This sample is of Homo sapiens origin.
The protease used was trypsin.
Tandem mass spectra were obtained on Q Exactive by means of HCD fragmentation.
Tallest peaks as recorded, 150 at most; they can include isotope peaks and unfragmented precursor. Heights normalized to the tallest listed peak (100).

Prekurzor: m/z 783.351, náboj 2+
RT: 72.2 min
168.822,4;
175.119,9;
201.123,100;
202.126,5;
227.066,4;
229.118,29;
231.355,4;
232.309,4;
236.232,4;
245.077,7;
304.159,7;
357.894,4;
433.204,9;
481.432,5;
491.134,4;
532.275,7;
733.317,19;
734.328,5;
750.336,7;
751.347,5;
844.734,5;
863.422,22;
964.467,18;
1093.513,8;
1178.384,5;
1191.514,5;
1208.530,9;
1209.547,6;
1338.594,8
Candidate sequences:
* DLEDETLW(diox)VEER | 90%
PTMs: dioxidation on W8
Chemical formula: C66H100N16O28
Organism: Homo sapiens
Peak labels: {"175.119": "y1", "201.123": "a2", "202.126": "a2 M+1", "227.066": "internal ED-H2O", "229.118": "b2", "245.077": "internal ED", "304.159": "y2", "433.204": "y3", "532.275": "y4", "733.317": "y5-NH3", "750.336": "y5", "863.422": "y6", "964.467": "y7", "1093.513": "y8", "1191.514": "y9-NH3", "1208.530": "y9"}